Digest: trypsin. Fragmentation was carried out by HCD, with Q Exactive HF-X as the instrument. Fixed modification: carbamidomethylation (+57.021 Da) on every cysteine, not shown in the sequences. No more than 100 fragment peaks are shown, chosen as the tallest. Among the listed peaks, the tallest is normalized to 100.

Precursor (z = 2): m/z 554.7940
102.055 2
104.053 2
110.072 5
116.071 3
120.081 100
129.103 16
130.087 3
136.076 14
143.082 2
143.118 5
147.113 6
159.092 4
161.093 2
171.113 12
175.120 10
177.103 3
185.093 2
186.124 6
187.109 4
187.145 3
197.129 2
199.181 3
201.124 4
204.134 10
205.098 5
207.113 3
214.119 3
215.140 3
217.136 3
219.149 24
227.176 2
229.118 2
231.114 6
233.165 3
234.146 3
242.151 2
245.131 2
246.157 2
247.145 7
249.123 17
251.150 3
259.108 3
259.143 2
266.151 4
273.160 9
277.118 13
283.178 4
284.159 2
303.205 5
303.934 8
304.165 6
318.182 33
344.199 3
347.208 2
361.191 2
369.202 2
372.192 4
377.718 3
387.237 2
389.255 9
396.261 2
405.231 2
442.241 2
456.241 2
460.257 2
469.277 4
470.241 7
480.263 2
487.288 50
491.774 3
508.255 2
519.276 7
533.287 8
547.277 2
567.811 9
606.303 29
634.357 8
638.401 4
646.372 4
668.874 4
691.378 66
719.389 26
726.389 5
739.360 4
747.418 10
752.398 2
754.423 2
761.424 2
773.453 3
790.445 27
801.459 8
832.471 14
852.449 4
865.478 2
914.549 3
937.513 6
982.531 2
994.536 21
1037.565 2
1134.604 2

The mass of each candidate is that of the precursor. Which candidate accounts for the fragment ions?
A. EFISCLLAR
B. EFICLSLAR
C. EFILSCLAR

Candidate C, EFILSCLAR. Matched ions (b and y): 5 for A, 5 for B and 7 for C.

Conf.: high, 99%
Fragment matches: 102.055 [a1] | 120.081 [Imm-F] | 175.120 [y1] | 246.157 [y2] | 249.123 [a2] | 259.108 [b2-H2O] | 277.118 [b2] | 372.192 [b3-H2O] | 519.276 [y4] | 606.303 [y5] | 719.389 [y6] | 832.471 [y7]
Likely also present: IGFVGFPSVGK (2+, m/z 554.31): 147.113 [y1] | 171.113 [b2] | 204.134 [y2] | 303.205 [y3] | 318.182 [b3] | 487.288 [y5] | 634.357 [y6] | 691.378 [y7] | 790.445 [y8] | 937.513 [y9] | 994.536 [y10]